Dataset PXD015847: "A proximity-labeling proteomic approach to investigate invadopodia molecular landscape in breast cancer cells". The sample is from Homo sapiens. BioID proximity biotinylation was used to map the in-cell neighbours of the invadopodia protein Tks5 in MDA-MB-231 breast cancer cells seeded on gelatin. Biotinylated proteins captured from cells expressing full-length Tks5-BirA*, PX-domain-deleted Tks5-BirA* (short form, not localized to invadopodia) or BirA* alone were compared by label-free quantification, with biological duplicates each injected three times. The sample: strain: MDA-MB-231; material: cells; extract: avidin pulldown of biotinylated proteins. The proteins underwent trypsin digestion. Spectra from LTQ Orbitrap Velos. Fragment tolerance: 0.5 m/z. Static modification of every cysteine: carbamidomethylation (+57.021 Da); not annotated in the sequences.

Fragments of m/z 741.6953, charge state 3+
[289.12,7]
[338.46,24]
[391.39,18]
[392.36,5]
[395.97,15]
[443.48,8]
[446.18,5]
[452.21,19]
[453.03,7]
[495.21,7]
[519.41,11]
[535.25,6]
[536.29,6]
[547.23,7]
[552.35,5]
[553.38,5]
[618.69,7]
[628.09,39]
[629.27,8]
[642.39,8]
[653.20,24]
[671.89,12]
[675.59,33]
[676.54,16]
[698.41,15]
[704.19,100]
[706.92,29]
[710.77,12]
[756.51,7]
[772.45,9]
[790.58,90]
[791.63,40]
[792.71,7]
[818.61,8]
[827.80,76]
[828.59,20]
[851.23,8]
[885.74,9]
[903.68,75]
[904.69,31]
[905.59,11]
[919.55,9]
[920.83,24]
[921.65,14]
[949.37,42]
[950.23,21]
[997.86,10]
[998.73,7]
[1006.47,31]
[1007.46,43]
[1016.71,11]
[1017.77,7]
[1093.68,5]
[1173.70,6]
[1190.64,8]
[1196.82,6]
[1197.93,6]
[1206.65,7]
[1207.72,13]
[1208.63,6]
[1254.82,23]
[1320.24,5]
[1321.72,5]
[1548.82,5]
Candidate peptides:
1. NPN[Deamidated]GWWYCQILDGVKPFK: 0.65
2. NPNGWWYCQ[Deamidated]ILDGVKPFK: 0.15
3. N[Deamidated]PNGWWYCQILDGVKPFK: 0.10
The site of the modification is ambiguous.
Protein: SH3 and PX domain-containing protein 2A (SH3PXD2A, Q5TCZ1)
Labelled peaks for the first candidate:
338.46 y(6)^2
391.39 y(3)
392.36 y(3) isotope
395.97 y(7)^2
519.41 y(4)
552.35 b(5)-18
653.20 y(11)^2
675.59 y(6)
676.54 y(6) isotope
756.51 b(6)
790.58 y(7)
791.63 y(7) isotope
818.61 y(13)-18^2
827.80 y(13)^2
885.74 y(8)-18
903.68 y(8)
904.69 y(8) isotope
919.55 b(7)
920.83 y(14)^2
949.37 y(15)^2
997.86 y(16)-18^2
1006.47 y(16)^2
1016.71 y(9)
1017.77 y(9) isotope
1190.64 b(9)-17
1207.72 b(9)
1208.63 b(9) isotope
1548.82 b(12)